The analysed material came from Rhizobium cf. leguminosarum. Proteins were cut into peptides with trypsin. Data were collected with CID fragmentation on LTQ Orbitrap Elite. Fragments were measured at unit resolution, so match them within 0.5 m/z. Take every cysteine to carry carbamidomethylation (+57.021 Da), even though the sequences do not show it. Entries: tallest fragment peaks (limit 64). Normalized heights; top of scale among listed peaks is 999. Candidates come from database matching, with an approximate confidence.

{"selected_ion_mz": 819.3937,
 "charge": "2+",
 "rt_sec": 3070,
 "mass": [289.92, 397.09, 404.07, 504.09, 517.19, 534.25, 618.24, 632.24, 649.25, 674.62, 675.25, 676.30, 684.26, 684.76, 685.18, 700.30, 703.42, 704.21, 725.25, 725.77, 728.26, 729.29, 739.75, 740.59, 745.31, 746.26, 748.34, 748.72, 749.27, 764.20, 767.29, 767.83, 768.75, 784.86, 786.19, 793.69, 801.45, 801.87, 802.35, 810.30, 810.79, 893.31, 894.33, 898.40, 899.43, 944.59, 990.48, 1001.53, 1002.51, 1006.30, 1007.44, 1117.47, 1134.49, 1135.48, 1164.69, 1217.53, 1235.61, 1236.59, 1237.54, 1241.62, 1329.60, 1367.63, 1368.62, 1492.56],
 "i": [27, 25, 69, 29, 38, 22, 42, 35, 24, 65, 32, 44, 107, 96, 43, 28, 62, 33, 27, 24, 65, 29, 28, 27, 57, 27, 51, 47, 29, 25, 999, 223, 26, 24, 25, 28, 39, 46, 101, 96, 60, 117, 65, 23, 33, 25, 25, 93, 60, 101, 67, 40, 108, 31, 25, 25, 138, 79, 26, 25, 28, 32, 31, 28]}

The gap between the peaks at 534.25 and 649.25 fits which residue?
The peaks are 115.00 apart, matching aspartate (D) with residue mass 115.03.

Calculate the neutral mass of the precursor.
First m/z − 1.00728, then × 2: 1636.773 Da.

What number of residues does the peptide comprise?
Residue count: 14.

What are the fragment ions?
397.09 is y3+ +SYK, 534.25 is y4+ +H, 649.25 is y5+ +D, 764.20 is y6+ +D, 893.31 is y7+ +E, 1006.30 is y8+ +I, 1134.49 is y9+ +Q, 1235.61 is y10+ +T, 618.24 is y10++, 748.34 is y12++ +FL, 745.31 is b7+, 1241.62 is b11+, 517.19 is y4-NH3+, 1117.47 is y9-NH3+, 1217.53 is y10-H2O+, 728.26 is b7-NH3+, 810.30 is prec-H2O++, 729.29 is b7-NH3+ isotope, 894.33 is y7+ isotope, 1007.44 is y8+ isotope, 1135.48 is y9+ isotope, 1236.59 is y10+ isotope

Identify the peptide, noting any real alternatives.
AAFLTQIEDDHSYK (99%)

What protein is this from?
DUF3108 domain-containing protein (A4A59_01065, A0A154ILN0, Rhizobium leguminosarum), residues 44 to 57; number of other genes with the same peptide: 17.

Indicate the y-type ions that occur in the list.
y3, y4, y5, y6, y7, y8, y9, y10 and y12.